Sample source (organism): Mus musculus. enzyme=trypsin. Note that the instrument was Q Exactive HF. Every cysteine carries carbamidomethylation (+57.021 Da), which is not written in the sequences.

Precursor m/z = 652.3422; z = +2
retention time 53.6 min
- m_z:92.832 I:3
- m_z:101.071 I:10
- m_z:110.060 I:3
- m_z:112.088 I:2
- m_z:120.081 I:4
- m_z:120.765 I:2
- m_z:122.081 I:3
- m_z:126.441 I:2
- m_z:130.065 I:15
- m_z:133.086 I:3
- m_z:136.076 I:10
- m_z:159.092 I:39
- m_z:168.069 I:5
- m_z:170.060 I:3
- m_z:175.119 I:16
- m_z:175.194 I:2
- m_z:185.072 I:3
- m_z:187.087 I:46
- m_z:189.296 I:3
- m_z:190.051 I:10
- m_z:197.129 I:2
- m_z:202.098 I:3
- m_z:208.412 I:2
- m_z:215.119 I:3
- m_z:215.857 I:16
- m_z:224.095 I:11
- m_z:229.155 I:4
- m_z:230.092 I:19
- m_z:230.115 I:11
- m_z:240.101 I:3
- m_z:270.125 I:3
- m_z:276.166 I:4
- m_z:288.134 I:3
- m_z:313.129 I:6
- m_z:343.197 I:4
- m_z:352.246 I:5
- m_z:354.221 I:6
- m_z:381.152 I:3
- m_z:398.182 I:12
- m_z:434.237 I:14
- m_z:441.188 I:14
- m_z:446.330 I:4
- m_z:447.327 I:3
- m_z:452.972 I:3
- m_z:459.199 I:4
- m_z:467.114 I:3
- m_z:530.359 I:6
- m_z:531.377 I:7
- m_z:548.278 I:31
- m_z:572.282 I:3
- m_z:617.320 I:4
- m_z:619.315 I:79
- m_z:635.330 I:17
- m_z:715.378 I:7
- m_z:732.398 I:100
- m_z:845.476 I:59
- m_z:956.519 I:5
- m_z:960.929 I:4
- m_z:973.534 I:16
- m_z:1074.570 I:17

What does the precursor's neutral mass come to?
1302.670 Da; that is (m/z − 1.00728) times 2.

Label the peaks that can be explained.
732.398 -> y7, 619.315 -> y6, 845.476 -> y8, 159.092 -> imm W, 548.278 -> y5, 230.092 -> b1, 973.534 -> y9, 175.119 -> y1, 441.188 -> b3-H2O, 434.237 -> y4, 230.115 -> internal TQ, 101.071 -> imm Q, 715.378 -> y7-NH3, 313.129 -> b2-H2O, 956.519 -> y9-NH3, 459.199 -> b3, 276.166 -> y2, 343.197 -> internal TQL, 572.282 -> b4, 202.098 -> a1, 112.088 -> imm R-NH3

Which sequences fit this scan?
1) [+43.0058]-WTQLLANSATR [highly likely, 90%]

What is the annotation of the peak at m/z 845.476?
The ion observed at m/z 845.476 is y8. It represents the last 8 residues (LLANSATR), charge 1+.

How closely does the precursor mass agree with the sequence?
That is an error of +1.4 ppm, since the calculated m/z is 652.3413.

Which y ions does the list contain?
y1, y2, y4, y5, y6, y7, y8 and y9.

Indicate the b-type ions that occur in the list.
b1, b3 and b4.